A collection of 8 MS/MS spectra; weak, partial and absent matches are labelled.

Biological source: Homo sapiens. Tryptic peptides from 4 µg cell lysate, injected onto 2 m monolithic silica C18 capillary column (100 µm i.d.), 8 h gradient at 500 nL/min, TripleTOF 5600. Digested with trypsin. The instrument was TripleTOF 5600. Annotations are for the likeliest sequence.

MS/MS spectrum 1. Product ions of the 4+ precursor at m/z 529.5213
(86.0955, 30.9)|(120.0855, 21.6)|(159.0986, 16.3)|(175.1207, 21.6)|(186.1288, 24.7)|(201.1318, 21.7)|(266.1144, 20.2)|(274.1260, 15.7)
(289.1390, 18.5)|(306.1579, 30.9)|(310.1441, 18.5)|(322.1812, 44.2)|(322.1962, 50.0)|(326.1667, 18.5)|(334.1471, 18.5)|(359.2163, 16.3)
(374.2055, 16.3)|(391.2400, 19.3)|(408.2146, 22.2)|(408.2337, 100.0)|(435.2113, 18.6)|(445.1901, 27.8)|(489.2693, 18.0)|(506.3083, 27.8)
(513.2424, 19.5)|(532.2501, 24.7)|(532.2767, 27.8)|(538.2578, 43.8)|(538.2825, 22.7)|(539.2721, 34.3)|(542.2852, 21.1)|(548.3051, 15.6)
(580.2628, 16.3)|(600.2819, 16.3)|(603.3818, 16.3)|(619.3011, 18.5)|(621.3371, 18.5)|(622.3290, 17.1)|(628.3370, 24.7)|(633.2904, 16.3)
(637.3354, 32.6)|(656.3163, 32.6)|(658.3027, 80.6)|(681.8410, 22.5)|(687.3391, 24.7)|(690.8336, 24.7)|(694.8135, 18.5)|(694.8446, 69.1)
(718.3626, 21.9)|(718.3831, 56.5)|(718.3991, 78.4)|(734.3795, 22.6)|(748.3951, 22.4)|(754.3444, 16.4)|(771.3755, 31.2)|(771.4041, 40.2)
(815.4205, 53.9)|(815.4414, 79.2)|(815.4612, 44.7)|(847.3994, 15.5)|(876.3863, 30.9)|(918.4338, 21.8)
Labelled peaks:
m/z 175.1207: y1
m/z 532.2501: y4
m/z 310.1441: y5++
m/z 918.4338: y8
m/z 694.8446: y12++
m/z 628.3370: b6
m/z 771.3755: y7-H2O
m/z 326.1667: b3-H2O
m/z 86.0955: immonium L/I
Proposed peptide: ETLLNGVGYLHEGLSPMER
Match probability: 90%
Intensity explained: 14% | Organism: Homo sapiens | Measured neutral mass: 2114.056 Da

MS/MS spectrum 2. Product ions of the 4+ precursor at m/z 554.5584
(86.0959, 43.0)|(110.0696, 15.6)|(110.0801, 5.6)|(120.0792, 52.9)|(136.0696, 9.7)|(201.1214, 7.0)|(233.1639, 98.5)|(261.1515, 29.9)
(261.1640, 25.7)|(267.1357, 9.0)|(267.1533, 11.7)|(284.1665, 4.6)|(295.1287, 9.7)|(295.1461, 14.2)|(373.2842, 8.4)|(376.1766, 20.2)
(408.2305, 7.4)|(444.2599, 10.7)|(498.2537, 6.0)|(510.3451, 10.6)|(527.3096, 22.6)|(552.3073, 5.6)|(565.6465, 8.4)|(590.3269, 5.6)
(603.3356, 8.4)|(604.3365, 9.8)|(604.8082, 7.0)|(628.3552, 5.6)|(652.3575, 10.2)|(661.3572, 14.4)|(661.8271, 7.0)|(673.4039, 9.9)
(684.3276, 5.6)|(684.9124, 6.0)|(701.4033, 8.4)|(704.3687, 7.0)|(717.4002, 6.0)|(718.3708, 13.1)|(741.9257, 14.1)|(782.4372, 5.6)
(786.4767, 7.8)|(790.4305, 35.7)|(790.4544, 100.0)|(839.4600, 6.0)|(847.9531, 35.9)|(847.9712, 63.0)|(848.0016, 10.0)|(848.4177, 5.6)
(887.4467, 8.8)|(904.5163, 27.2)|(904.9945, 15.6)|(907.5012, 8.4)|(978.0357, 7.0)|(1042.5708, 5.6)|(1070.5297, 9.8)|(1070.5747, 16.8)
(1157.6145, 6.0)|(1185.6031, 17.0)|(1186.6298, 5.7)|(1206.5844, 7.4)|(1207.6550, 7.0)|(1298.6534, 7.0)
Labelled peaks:
m/z 373.2842: y3
m/z 510.3451: y4
m/z 673.4039: y5
m/z 786.4767: y6
m/z 684.9124: y11++
m/z 741.9257: y12++
m/z 790.4544: y13++
m/z 527.3096: y13+++
m/z 847.9712: y14++
m/z 565.6465: y14+++
m/z 904.5163: y15++
m/z 603.3356: y15+++
m/z 978.0357: y16++
m/z 652.3575: y16+++
m/z 261.1640: b2
m/z 408.2305: b3
m/z 839.4600: y14-NH3++
m/z 1042.5708: y17-H2O++
m/z 233.1639: a2
m/z 295.1461: internal FF
m/z 86.0959: immonium L/I
m/z 110.0696: immonium H
m/z 120.0792: immonium F
Proposed peptide: IFFIDPNERPVTLYHLLK
Match probability: 99%
Intensity explained: 58% | Organism: Homo sapiens | Measured neutral mass: 2214.204 Da

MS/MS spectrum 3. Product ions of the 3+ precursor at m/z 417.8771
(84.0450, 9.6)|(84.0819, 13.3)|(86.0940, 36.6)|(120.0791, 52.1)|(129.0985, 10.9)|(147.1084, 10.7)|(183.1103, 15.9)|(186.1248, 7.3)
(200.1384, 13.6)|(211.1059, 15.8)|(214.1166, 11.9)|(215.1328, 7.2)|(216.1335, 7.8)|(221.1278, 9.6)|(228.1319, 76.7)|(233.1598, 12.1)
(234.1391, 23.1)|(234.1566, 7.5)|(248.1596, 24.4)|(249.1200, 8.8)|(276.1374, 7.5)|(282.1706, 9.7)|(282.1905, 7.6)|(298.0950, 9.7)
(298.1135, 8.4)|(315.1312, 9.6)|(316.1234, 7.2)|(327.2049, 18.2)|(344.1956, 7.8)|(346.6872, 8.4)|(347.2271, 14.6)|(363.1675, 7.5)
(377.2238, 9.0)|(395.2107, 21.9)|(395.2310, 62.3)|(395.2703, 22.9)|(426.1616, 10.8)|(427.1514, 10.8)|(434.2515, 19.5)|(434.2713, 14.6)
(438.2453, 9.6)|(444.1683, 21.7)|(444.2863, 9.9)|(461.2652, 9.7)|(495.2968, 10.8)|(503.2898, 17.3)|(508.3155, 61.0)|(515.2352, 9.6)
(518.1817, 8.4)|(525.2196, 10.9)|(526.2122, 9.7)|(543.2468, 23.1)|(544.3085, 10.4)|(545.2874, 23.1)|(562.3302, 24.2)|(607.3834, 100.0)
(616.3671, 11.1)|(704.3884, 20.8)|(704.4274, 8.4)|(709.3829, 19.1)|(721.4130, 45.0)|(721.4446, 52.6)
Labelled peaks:
m/z 347.2271: y3
m/z 562.3302: y5
m/z 709.3829: y6
m/z 315.1312: b3
m/z 444.1683: b4
m/z 543.2468: b5
m/z 216.1335: y2-H2O
m/z 544.3085: y5-H2O
m/z 545.2874: y5-NH3
m/z 346.6872: y6-NH3++
m/z 426.1616: b4-H2O
m/z 427.1514: b4-NH3
m/z 526.2122: b5-NH3
m/z 363.1675: internal FQS
m/z 84.0450: immonium E-H2O
m/z 84.0819: immonium K-NH3
m/z 86.0940: immonium L/I
m/z 120.0791: immonium F
Proposed peptide: QGEEVFQSLSK
Match probability: 99%
Intensity explained: 26% | Organism: Homo sapiens | Measured neutral mass: 1250.609 Da

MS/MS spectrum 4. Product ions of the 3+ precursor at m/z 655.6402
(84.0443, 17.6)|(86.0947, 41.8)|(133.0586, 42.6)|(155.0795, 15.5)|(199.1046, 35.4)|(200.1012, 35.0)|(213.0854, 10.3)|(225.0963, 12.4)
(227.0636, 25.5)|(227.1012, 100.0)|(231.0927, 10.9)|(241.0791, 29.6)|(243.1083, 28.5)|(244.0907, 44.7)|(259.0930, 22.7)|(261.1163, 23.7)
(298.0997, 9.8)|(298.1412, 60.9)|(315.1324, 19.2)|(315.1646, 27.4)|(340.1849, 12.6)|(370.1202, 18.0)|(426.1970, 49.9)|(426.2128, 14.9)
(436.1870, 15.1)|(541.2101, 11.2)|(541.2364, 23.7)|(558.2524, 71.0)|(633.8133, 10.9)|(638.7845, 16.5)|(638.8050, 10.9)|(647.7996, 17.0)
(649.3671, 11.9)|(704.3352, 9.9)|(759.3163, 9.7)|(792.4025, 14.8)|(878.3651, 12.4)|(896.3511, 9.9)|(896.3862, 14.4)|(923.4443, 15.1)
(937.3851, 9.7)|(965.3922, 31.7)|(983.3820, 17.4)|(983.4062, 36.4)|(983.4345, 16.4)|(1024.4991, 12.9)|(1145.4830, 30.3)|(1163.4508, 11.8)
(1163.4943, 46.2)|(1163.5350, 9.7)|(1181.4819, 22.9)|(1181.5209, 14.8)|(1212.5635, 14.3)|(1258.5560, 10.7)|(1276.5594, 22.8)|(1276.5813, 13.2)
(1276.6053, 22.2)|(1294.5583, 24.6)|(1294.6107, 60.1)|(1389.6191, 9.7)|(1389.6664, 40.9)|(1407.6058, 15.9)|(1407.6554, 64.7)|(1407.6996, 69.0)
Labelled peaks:
m/z 133.0586: y1
m/z 261.1163: y2
m/z 558.2524: y5
m/z 259.0930: b2
m/z 759.3163: b6
m/z 896.3511: b7
m/z 983.4062: b8
m/z 1181.4819: b10
m/z 1294.5583: b11
m/z 647.7996: b11++
m/z 1407.6554: b12
m/z 704.3352: b12++
m/z 243.1083: y2-H2O
m/z 244.0907: y2-NH3
m/z 315.1324: y3-NH3
m/z 241.0791: b2-H2O
m/z 370.1202: b3-H2O
m/z 878.3651: b7-H2O
m/z 965.3922: b8-H2O
m/z 1163.4943: b10-H2O
m/z 1276.5594: b11-H2O
m/z 638.7845: b11-H2O++
m/z 1389.6664: b12-H2O
m/z 200.1012: internal AQ
m/z 225.0963: internal HS
m/z 227.1012: internal PE
m/z 298.1412: internal PEA
m/z 340.1849: internal LPE
m/z 426.1970: internal PEAQ
m/z 84.0443: immonium E-H2O
m/z 86.0947: immonium L/I
Proposed peptide: EEEEEIHSPTLLPEAQN
Match probability: 99%
Intensity explained: 62% | Organism: Homo sapiens | Measured neutral mass: 1963.899 Da

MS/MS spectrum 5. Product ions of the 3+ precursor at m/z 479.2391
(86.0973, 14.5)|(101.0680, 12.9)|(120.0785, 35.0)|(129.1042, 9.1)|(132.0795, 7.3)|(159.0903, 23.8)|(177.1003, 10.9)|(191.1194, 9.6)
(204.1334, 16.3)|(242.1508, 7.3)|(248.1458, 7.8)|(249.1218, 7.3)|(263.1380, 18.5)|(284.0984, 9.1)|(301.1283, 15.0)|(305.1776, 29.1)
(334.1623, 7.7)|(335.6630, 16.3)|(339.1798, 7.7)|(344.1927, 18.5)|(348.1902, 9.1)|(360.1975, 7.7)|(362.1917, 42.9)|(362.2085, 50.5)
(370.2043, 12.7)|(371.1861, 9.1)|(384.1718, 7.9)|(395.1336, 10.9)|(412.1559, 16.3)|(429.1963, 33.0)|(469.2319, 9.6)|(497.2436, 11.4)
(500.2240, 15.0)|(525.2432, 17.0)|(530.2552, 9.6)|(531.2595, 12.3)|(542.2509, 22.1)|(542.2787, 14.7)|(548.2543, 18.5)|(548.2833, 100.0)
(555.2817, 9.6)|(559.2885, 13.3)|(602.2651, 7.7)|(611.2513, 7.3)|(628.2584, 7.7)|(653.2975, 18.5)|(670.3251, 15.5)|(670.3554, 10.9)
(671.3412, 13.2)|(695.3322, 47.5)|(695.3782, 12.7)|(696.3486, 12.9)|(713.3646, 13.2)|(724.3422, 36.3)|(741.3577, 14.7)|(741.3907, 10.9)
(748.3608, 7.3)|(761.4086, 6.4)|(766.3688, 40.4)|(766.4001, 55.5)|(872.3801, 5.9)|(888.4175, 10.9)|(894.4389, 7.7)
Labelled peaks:
m/z 204.1334: y2
m/z 305.1776: y3
m/z 362.2085: y4
m/z 548.2833: y5
m/z 766.4001: y7
m/z 894.4389: y8
m/z 301.1283: b2
m/z 429.1963: b3
m/z 542.2787: b4
m/z 670.3251: b5
m/z 741.3577: b6
m/z 344.1927: y4-H2O
m/z 531.2595: y5-NH3
m/z 339.1798: y6-H2O++
m/z 559.2885: y10-H2O++
m/z 284.0984: b2-NH3
m/z 412.1559: b3-NH3
m/z 525.2432: b4-NH3
m/z 653.2975: b5-NH3
m/z 724.3422: b6-NH3
m/z 242.1508: internal QL
m/z 370.2043: internal QLQ
m/z 86.0973: immonium L/I
m/z 120.0785: immonium F
m/z 159.0903: immonium W
Proposed peptide: WNQLQAFWGTGK
Match probability: 99%
Intensity explained: 54% | Organism: Homo sapiens | Measured neutral mass: 1434.695 Da

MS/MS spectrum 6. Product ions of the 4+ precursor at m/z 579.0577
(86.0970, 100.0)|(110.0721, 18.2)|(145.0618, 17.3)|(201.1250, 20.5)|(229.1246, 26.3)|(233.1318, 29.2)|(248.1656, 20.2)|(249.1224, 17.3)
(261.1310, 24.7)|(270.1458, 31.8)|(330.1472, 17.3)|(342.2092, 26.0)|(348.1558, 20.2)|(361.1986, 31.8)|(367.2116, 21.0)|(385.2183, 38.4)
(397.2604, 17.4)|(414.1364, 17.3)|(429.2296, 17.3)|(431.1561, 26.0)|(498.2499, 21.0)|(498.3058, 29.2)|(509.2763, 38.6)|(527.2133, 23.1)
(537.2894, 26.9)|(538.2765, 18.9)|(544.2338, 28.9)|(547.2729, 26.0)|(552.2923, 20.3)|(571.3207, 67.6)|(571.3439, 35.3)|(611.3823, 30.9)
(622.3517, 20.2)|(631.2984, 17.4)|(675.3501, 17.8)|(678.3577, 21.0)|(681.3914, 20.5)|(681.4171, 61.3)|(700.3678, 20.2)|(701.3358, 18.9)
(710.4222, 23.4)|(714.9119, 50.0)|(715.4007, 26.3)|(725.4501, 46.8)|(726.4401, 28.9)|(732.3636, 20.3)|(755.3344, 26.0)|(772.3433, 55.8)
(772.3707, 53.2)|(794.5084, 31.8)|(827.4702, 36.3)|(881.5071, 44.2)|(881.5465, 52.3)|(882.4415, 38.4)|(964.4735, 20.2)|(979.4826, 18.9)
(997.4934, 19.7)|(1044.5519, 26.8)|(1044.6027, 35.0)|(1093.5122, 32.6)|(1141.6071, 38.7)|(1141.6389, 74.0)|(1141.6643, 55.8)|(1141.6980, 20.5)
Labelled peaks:
m/z 397.2604: y3
m/z 681.3914: y6
m/z 881.5071: y8
m/z 1044.6027: y9
m/z 1141.6389: y10
m/z 571.3207: y10++
m/z 429.2296: b4
m/z 772.3433: b7
m/z 755.3344: b7-NH3
m/z 201.1250: a2
m/z 348.1558: internal PYS
m/z 86.0970: immonium L/I
m/z 110.0721: immonium H
Proposed peptide: LDLSNNDISSLPYSLGNLHLK
Match probability: 90%
Intensity explained: 26% | Organism: Homo sapiens | Measured neutral mass: 2312.202 Da

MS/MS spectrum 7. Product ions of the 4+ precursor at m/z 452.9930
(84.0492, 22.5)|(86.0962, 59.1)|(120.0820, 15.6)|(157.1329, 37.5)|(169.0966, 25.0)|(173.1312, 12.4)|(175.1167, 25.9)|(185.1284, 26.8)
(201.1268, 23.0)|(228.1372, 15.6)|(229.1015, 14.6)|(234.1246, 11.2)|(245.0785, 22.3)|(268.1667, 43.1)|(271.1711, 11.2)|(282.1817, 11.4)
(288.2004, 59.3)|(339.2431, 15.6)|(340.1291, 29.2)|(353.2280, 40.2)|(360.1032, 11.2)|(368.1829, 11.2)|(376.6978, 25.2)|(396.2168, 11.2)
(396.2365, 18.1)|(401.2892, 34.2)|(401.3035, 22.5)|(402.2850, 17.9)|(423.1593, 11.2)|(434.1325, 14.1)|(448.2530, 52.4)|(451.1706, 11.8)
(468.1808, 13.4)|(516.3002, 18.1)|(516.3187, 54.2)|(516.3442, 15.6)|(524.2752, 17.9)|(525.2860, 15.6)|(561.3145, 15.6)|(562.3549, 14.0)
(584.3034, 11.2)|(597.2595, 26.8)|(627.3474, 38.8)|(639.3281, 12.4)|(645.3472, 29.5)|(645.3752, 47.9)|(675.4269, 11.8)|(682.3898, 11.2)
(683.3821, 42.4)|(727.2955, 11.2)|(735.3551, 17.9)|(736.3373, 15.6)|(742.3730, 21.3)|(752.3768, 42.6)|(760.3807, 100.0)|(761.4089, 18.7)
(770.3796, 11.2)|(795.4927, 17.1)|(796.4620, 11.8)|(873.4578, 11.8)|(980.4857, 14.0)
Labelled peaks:
m/z 175.1167: y1
m/z 288.2004: y2
m/z 401.2892: y3
m/z 516.3187: y4
m/z 645.3472: y5
m/z 760.3807: y6
m/z 873.4578: y7
m/z 185.1284: b2
m/z 282.1817: b3
m/z 271.1711: y2-NH3
m/z 627.3474: y5-H2O
m/z 742.3730: y6-H2O
m/z 157.1329: a2
m/z 268.1667: internal PAV
m/z 360.1032: internal DED
m/z 86.0962: immonium L/I
Proposed peptide: ALPAVQQNNLDEDLIR
Match probability: 99%
Intensity explained: 40% | Organism: Homo sapiens | Measured neutral mass: 1807.943 Da

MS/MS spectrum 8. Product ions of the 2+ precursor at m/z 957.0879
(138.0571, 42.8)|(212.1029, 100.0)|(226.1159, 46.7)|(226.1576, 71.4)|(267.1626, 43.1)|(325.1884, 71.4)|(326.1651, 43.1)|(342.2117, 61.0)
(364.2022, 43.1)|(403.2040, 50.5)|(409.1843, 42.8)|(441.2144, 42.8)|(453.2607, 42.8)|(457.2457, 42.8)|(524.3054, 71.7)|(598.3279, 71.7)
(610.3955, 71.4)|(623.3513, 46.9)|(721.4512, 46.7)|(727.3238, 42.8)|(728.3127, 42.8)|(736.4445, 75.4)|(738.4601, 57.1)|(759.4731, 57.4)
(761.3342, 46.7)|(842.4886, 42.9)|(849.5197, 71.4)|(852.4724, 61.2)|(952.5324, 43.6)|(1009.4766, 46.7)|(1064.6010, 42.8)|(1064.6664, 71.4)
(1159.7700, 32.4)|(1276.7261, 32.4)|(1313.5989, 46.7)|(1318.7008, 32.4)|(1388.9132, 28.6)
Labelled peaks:
m/z 738.4601: y13++
m/z 212.1029: b2
m/z 325.1884: b3
Proposed peptide: NPLIASSFSLVKLVLRR
Match probability: 60%
Measured neutral mass: 1912.161 Da